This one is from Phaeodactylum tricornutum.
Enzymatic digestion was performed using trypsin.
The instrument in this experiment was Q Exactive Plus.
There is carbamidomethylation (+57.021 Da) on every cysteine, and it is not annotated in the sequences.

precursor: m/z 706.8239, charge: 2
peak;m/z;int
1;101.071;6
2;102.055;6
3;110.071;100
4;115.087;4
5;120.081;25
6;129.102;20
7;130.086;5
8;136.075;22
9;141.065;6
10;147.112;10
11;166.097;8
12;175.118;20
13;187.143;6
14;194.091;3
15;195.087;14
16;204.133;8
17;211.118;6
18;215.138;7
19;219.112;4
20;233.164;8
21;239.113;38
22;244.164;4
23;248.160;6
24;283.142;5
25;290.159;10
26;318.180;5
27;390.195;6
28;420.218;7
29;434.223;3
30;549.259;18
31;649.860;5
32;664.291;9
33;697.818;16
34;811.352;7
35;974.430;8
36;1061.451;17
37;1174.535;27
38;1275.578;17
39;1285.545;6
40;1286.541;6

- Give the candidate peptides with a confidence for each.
  HTLSYFDESTGR (confidence 99%)

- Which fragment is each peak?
  y(1) +R at 175.118 | y(4) +STG at 420.218 | y(5) +E at 549.259 | y(6) +D at 664.291 | y(7) +F at 811.352 | y(9) +SY at 1061.451 | y(10) +L at 1174.535 | y(11) +T at 1275.578 | b(2) +HT at 239.113 | a(2) at 211.118 | parent-H2O 2+ at 697.818 | internal TL-CO at 187.143 | internal TL at 215.138 | imm E at 102.055 | imm H at 110.071 | imm F at 120.081 | imm Y at 136.075

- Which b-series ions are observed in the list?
  b2.

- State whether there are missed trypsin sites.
  Missed cleavages: none.

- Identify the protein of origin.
  succinate dehydrogenase (PTTT1_LOCUS43282, A0A8J9SUC5), residues 251 to 262.